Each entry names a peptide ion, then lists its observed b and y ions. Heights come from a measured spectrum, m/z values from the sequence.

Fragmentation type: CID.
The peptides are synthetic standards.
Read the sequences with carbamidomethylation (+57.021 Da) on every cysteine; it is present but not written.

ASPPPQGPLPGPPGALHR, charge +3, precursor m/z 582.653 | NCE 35
175.119[1] y1
213.135[7] y3^2
248.653[1] y4^2
256.129[14] b3
277.164[5] y5^2
312.178[5] y2
325.690[8] y6^2
353.182[27] b4
374.217[110] y7^2
425.262[12] y3
450.235[13] b5
451.254[384] y9^2
496.299[13] y4
553.320[12] y5
556.322[35] y11^2
578.293[4] b6
635.315[10] b7
648.862[8] y13^2
650.373[59] y6
697.389[105] y14^2
732.367[6] b8
745.915[576] y15^2
747.426[223] y7
786.420[9] b17^2
794.441[999] y16^2
804.448[14] y8
845.452[27] b9
901.500[47] y9
999.526[15] b11
1014.584[2] y10

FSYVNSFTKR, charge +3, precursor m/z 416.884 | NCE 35
152.111[1] y2^2
175.119[7] y1
202.634[2] y3^2
235.108[122] b2
276.169[3] y4^2
303.214[3] y2
319.685[4] y5^2
376.706[42] y6^2
398.171[18] b3
404.262[12] y3
426.240[100] y7^2
497.239[4] b4
507.772[999] y8^2
537.766[2] b9^2
551.288[507] y9^2
551.330[507] y4
611.282[1] b5
638.362[7] y5
698.314[1] b6
752.405[10] y6
851.473[1] y7
946.430[1] b8

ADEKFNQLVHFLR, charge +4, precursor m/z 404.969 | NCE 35
175.119[3] y1
187.071[98] b2
191.448[1] y4^3
218.139[4] y3^2
224.471[1] y5^3
262.166[2] y6^3
286.669[28] y4^2
288.203[8] y2
296.142[2] b5^2
304.852[4] y7^3
316.114[6] b3
336.203[56] y5^2
342.866[8] y8^3
353.164[14] b6^2
391.889[28] y9^3
392.745[84] y6^2
394.868[19] b10^3
417.193[10] b7^2
434.587[56] y10^3
435.271[51] y3
443.891[4] b11^3
444.209[4] b4
456.774[43] y7^2
473.735[5] b8^2
513.796[28] y8^2
515.944[999] y12^3
523.269[1] b9^2
572.330[21] y4
587.330[40] y9^2
591.277[6] b5
651.378[3] y10^2
671.399[8] y5
705.320[4] b6
715.899[1] y11^2
721.875[1] b12^2
773.412[1] y12^2
784.483[1] y6
833.379[3] b7
946.463[1] b8
1045.531[1] b9

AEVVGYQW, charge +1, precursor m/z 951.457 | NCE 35
300.155[39] b3
333.156[113] y2
399.224[58] b4
456.245[55] b5
496.219[79] y3
553.241[170] y4
619.309[682] b6
652.309[431] y5
747.367[999] b7
751.377[242] y6
880.420[2] y7

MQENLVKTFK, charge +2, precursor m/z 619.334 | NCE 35
260.106[235] b2
294.181[110] y2
368.242[4] y6^2
389.149[144] b3
395.229[327] y3
422.223[8] b7^2
425.263[21] y7^2
472.747[34] b8^2
489.785[66] y8^2
503.192[47] b4
523.324[388] y4
553.814[293] y9^2
622.392[20] y5
715.344[152] b6
735.476[178] y6
843.439[35] b7
849.519[462] y7
944.487[141] b8
978.562[999] y8
1091.555[193] b9
1106.620[84] y9

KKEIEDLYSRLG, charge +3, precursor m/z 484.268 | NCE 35
173.116[6] y3^2
189.123[9] y2
250.166[7] b4^2
257.197[12] b2
298.164[143] y5^2
314.687[28] b5^2
345.224[74] y3
354.706[87] y6^2
372.200[196] b6^2
386.240[15] b3
412.219[20] y7^2
428.742[247] b7^2
432.257[742] y4
476.740[12] y8^2
499.324[33] b4
510.274[158] b8^2
533.282[6] y9^2
553.790[25] b9^2
595.320[999] y5
628.366[103] b5
631.841[71] b10^2
661.851[52] y11^2
688.383[23] b11^2
708.404[155] y6
743.393[96] b6
823.431[55] y7
856.477[73] b7
952.473[2] y8
1019.541[1] b8
1065.557[1] y9

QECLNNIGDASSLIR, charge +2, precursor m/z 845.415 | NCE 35
258.108[13] b2
288.203[28] y2
401.287[175] y3
418.139[32] b3
466.264[1] y9^2
488.319[128] y4
523.285[3] y10^2
531.223[25] b4
575.351[172] y5
580.307[5] y11^2
636.849[6] y12^2
645.266[30] b5
646.388[216] y6
716.864[54] y13^2
759.309[36] b6
761.415[116] y7
781.386[19] y14^2
818.437[999] y8
872.393[51] b7
929.415[11] b8
931.521[191] y9
1044.442[50] b9
1045.564[198] y10
1115.479[25] b10
1159.607[175] y11
1202.511[24] b11
1272.691[58] y12
1289.543[6] b12
1402.627[14] b13
1432.721[60] y13
1515.711[36] b14
1561.764[4] y14

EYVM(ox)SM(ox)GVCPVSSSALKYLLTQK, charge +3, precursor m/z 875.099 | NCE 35
275.171[10] y2
293.113[13] b2
376.219[27] y3
383.229[11] y6^2
392.182[39] b3
447.276[16] y7^2
489.303[3] y4
539.217[47] b4
539.337[47] y9^2
582.853[41] y10^2
602.387[40] y5
626.249[120] b5
626.369[120] y11^2
669.885[148] y12^2
719.419[29] y13^2
765.451[109] y6
767.946[240] y14^2
773.284[187] b6
830.306[79] b7
847.961[925] y15^2
893.545[58] y7
897.495[122] y16^2
926.006[820] y17^2
929.374[100] b8
929.923[125] b17^2
999.524[300] y18^2
1006.630[45] y8
1011.454[59] b18^2
1043.040[999] y19^2
1077.667[38] y9
1089.405[27] b9
1116.557[388] y20^2
1164.699[10] y10
1166.091[98] y21^2
1175.062[148] b21^2
1186.458[15] b10
1239.092[112] b22^2
1247.623[23] y22^2
1251.731[17] y11
1285.526[18] b11
1338.763[28] y12
1437.831[7] y13
1459.590[8] b13
1694.915[2] y15

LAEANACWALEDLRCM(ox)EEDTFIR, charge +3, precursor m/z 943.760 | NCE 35
288.203[21] y2
314.171[22] b3
385.208[40] b4
435.271[22] y3
455.219[20] y7^2
499.251[56] b5
528.737[58] y8^2
536.319[110] y4
570.288[105] b6
651.346[45] y5
686.803[107] y10^2
730.319[42] b7
743.345[275] y11^2
780.389[173] y6
800.858[250] y12^2
807.391[114] b14^2
865.380[397] y13^2
887.406[255] b15^2
909.431[123] y7
916.398[558] b8
921.922[816] y14^2
957.440[498] y15^2
960.924[22] b16^2
987.435[40] b9
1025.445[62] b17^2
1050.480[394] y16^2
1056.467[26] y8
1100.519[118] b10
1130.495[999] y17^2
1147.480[52] b19^2
1166.014[730] y18^2
1216.497[44] y9
1223.035[955] y19^2
1229.562[42] b11
1258.554[727] y20^2
1271.538[34] b21^2
1323.075[399] y21^2
1328.080[67] b22^2
1344.589[24] b12
1358.594[69] y22^2
1485.682[24] y11
1729.752[10] y13
1773.805[14] b15

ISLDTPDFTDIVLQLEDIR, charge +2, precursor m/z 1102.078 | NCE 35
403.230[61] y3
429.234[67] b4
530.282[122] b5
532.273[167] y4
627.335[55] b6
645.357[512] y5
742.362[104] b7
773.415[516] y6
837.441[287] y14^2
886.499[926] y7
887.965[645] y15^2
889.430[131] b8
945.478[79] y16^2
985.568[732] y8
990.478[61] b9
1002.020[110] y17^2
1045.536[126] y18^2
1098.652[3] y9
1105.505[23] b10
1213.679[367] y10
1218.589[187] b11
1314.726[370] y11
1317.657[289] b12
1430.741[107] b13
1461.795[167] y12
1558.800[145] b14
1576.822[42] y13
1671.884[73] b15
1673.875[999] y14
1774.922[86] y15
1800.927[52] b16
1889.949[37] y16
1915.953[56] b17

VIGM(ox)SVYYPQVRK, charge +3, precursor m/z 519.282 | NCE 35
147.113[2] y1
152.111[1] y2^2
213.160[562] b2
270.181[32] b3
303.214[18] y2
314.200[97] y5^2
395.732[50] y6^2
402.282[27] y3
417.217[62] b4
477.264[123] y7^2
504.249[28] b5
526.798[33] y8^2
530.341[17] y4
570.314[385] y9^2
603.317[27] b6
627.394[173] y5
643.832[238] y10^2
705.366[26] b12^2
728.884[999] y12^2
766.380[61] b7
790.457[33] y6
929.444[22] b8
953.520[41] y7
1052.589[3] y8
1139.621[4] y9

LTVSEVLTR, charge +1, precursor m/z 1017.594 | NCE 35
314.207[33] b3
389.251[76] y3
401.239[50] b4
488.319[999] y4
530.282[103] b5
617.362[77] y5
629.350[107] b6
704.394[86] y6
742.435[43] b7
803.462[119] y7
843.482[34] b8
904.510[51] y8

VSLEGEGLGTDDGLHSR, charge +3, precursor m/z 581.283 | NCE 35
175.119[33] y1
187.108[57] b2
200.109[9] y3^2
262.151[19] y2
285.161[25] y5^2
300.192[28] b3
342.675[38] y6^2
399.210[33] y3
400.188[24] y7^2
429.234[117] b4
450.712[49] y8^2
479.223[138] y9^2
486.256[23] b5
512.294[41] y4
564.276[459] y11^2
569.315[221] y5
615.298[17] b6
628.797[97] y12^2
657.308[785] y13^2
672.320[20] b7
684.342[56] y6
721.829[555] y14^2
778.371[999] y15^2
784.365[49] b16^2
785.404[32] b8
799.369[14] y7
821.887[465] y16^2
842.425[9] b9
900.417[12] y8
943.473[4] b10
957.438[25] y9
1058.500[5] b11
1127.544[7] y11
1173.527[6] b12
1230.548[2] b13
1256.587[1] y12
1343.633[1] b14

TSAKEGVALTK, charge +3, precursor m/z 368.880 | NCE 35
147.113[8] y1
181.126[7] y3^2
189.087[106] b2
216.644[51] y4^2
248.160[35] y2
259.134[6] b5^2
260.124[4] b3
266.179[9] y5^2
287.645[4] b6^2
294.689[3] y6^2
337.179[54] b7^2
359.211[8] y7^2
361.245[72] y3
372.698[1] b8^2
388.219[4] b4
423.258[41] y8^2
429.240[6] b9^2
432.282[184] y4
458.777[999] y9^2
479.764[9] b10^2
502.293[519] y10^2
517.262[6] b5
531.350[6] y5
574.283[18] b6
588.372[16] y6
673.352[33] b7
717.414[25] y7
744.389[9] b8
845.509[1] y8
857.473[3] b9